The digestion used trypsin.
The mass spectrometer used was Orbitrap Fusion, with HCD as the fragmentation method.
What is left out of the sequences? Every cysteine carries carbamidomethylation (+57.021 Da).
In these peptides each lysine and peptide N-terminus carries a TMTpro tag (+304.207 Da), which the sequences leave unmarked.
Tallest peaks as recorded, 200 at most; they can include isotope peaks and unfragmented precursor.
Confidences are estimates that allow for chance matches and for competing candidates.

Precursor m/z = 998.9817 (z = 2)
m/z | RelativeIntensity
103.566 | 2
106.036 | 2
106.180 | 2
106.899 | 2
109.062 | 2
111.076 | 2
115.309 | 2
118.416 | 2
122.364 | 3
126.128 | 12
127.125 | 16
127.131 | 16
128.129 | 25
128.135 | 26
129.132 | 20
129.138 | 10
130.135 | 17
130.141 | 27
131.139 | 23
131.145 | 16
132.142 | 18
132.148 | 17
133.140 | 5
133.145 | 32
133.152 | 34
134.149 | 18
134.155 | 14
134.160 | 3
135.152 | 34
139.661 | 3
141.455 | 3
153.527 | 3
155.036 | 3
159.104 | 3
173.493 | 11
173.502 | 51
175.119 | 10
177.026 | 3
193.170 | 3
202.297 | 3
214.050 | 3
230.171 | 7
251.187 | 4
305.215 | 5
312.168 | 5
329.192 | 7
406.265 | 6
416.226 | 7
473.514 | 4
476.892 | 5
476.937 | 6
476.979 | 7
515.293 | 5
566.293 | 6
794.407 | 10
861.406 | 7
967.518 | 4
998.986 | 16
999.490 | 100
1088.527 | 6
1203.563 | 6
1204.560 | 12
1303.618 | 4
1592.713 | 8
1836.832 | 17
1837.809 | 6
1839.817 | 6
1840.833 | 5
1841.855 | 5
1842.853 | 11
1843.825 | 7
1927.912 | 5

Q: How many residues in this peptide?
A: 14 residues long.

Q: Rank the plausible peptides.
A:
- TCIDVNECWVSPGR - 99%

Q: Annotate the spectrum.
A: 133.15 reporter ion, 135.15 reporter ion, 133.15 reporter ion, 130.14 reporter ion, 128.14 reporter ion, 128.13 reporter ion, 131.14 reporter ion, 129.13 reporter ion, 134.15 reporter ion, 132.14 reporter ion, 130.14 reporter ion, 132.15 reporter ion, 131.15 reporter ion, 127.13 reporter ion, 998.99 prec^2+, 127.13 reporter ion, 134.16 reporter ion, 126.13 reporter ion, 794.41 b4, 175.12 y1, 129.14 reporter ion, 861.41 y7, 416.23 y4, 329.19 y3, 1203.56 y10, 566.29 b2, 406.27 b1, 515.29 y5, 305.22 whole tag, 312.17 y3-17, 133.14 reporter ion, 134.16 reporter ion

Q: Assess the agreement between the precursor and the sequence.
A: Calc. m/z 998.9806, error +1.1 ppm.

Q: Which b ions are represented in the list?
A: b1, b2 and b4.

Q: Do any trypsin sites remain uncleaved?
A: No, none.

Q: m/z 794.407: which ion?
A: The peak at m/z 794.407 belongs to b4, i.e. the first 4 residues (TCID), charge 1+.